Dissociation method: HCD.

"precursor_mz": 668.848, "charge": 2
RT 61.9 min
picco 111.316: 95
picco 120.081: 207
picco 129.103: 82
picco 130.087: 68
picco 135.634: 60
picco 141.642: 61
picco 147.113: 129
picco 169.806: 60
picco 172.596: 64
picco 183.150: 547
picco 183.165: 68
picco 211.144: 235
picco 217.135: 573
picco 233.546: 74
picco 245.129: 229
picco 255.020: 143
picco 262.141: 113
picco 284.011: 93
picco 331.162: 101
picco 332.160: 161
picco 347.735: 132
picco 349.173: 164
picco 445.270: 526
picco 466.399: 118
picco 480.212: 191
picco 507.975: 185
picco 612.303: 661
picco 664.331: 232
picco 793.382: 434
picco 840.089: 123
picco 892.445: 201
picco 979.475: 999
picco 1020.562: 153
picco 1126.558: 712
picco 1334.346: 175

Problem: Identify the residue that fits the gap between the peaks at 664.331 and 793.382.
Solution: For a gap of 129.051, the match is glutamate (E), with residue mass 129.043.

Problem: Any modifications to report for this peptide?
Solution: No, nothing to report.

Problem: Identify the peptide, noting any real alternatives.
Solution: {"LPFSVEALMSDK": "99%"}

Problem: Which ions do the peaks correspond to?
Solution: 147.113 = y1, 262.141 = y2, 349.173 = y3, 480.212 = y4, 664.331 = y6, 793.382 = y7, 892.445 = y8, 979.475 = y9, 1126.558 = y10, 612.303 = y11 2+, 211.144 = b2, 129.103 = y1-H2O, 130.087 = y1-NH3, 331.162 = y3-H2O, 183.150 = a2, 217.135 = int. PF-CO, 245.129 = int. PF, 332.160 = int. PFS, 120.081 = imm(F)

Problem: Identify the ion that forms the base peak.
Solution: That peak, m/z 979.475, is y9: the last 9 residues (SVEALMSDK), charge 1+.

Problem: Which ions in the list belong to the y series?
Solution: y1, y2, y3, y4, y6, y7, y8, y9, y10 and y11.

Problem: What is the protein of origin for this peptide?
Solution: Homeobox protein MSX-2 (MSX2, P35548), residues 45 to 56.

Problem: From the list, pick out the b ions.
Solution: b2.